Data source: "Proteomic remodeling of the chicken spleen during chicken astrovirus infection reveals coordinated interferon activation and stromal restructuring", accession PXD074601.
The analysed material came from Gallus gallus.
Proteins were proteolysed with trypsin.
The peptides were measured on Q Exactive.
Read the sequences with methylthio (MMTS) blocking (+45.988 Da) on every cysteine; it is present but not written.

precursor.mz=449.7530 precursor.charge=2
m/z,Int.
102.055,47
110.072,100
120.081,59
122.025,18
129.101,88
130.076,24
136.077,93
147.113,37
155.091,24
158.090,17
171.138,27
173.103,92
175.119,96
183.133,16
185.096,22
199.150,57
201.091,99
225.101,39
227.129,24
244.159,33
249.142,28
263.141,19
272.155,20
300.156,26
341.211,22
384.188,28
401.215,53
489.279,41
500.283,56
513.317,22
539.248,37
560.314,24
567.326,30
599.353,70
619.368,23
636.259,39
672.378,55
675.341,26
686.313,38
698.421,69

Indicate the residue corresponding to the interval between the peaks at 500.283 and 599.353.
The two peaks differ by 99.070; this matches valine (V), residue mass 99.068.

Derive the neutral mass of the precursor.
Computed: 897.491 Da. Method: (m/z − 1.00728) × 2.

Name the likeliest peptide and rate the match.
AEVVVPER 99%

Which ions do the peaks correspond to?
y1+ = 175.12; y5+ = 599.35; y6+ = 698.42; y4+ = 500.28; y3+ = 401.22; immonium E = 102.06; y3-NH3+ = 384.19; b3+ = 300.16